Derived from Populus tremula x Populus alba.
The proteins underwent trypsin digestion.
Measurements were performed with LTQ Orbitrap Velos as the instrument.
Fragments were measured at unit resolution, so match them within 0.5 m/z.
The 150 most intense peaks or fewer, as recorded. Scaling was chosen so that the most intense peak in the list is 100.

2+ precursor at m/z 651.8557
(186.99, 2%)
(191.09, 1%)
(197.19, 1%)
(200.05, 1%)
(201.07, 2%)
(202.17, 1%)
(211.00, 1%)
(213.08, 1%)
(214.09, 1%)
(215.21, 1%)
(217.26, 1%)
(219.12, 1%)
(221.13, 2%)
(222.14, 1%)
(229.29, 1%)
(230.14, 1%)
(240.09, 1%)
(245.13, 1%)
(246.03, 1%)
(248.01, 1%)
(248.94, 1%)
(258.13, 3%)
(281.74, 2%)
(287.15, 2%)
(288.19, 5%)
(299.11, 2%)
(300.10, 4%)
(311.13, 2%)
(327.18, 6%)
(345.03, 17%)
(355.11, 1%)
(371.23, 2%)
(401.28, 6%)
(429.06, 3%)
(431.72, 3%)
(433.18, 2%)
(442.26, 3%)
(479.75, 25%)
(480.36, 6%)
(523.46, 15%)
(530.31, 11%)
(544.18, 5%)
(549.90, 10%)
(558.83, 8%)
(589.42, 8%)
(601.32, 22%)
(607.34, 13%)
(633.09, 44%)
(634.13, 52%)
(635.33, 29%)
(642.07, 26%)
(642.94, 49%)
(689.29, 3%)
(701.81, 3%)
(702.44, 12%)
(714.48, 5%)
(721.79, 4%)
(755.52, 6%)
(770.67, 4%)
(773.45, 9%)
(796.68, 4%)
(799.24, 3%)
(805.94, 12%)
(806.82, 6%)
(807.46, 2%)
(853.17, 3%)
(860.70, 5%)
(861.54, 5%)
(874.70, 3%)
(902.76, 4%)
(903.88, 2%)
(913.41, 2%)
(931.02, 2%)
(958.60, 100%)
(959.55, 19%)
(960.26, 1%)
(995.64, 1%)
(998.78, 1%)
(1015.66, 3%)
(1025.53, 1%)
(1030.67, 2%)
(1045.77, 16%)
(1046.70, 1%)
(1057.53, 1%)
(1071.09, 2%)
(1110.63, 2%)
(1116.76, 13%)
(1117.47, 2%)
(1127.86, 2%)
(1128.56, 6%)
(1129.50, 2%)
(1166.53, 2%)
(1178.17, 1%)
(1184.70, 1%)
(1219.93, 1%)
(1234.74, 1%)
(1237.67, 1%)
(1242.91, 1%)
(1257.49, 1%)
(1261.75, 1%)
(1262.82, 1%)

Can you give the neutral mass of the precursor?
Evaluating 2 × (m/z − 1.00728) gives 1301.697 Da.

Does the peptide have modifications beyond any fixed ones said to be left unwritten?
No reportable modification.

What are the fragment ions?
186.99: b2
258.13: b3
288.19: y2
327.18: b4-H2O
345.03: b4
401.28: y3
442.26: b5
479.75: y8++
523.46: y9++
530.31: y4
549.90: y10-H2O++
558.83: y10++
589.42: b6
601.32: y5
642.94: prec-H2O++
702.44: b7
714.48: y6
755.52: b8-H2O
773.45: b8
861.54: y7
958.60: y8
959.55: y8 isotope
1015.66: b10
1045.77: y9
1046.70: y9 isotope
1116.76: y10
1128.56: b11
1129.50: b11 isotope

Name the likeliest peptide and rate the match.
GEASPFLAELLR
Match confidence: 99%